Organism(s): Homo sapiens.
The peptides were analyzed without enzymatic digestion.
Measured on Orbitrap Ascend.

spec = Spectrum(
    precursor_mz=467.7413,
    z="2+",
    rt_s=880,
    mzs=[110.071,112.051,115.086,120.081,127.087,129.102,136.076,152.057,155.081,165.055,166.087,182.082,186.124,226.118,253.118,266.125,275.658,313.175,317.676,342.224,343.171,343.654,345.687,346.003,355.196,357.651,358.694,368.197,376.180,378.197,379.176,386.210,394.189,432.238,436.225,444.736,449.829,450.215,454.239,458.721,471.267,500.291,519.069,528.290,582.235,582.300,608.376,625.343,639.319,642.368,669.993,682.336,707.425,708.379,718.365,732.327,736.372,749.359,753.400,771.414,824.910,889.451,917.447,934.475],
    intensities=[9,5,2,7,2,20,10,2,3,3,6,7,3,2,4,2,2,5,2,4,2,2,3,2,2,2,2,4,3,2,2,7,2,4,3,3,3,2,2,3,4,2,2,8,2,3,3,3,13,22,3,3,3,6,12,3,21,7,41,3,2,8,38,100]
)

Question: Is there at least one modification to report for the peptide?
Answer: No, none to report.

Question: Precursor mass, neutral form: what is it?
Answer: A neutral mass of 933.468 Da follows from (m/z − 1.00728) × 2.

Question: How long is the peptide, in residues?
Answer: The peptide is 8 residues long.

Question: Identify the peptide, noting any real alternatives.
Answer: GKREGPQY
ID confidence: very high, 99%
Also possible: -

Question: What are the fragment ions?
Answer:
imm Y 136.076
y1 182.082
b2 186.124
b6++ 313.175
b3 342.224
internal REG 343.171
b7-H2O++ 368.197
b4-NH3 454.239
b4 471.267
a5 500.291
b5 528.290
b6 625.343
y6-NH3 732.327
b7-NH3 736.372
y6 749.359
b7 753.400
prec 934.475

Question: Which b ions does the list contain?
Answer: b2, b3, b4, b5, b6 and b7.

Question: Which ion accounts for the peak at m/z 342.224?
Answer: That peak, m/z 342.224, is b3: the first 3 residues (GKR), charge 1+.

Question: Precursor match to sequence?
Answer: The computed m/z is 467.7407; the error is therefore +1.3 ppm.

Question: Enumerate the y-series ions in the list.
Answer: y1 and y6.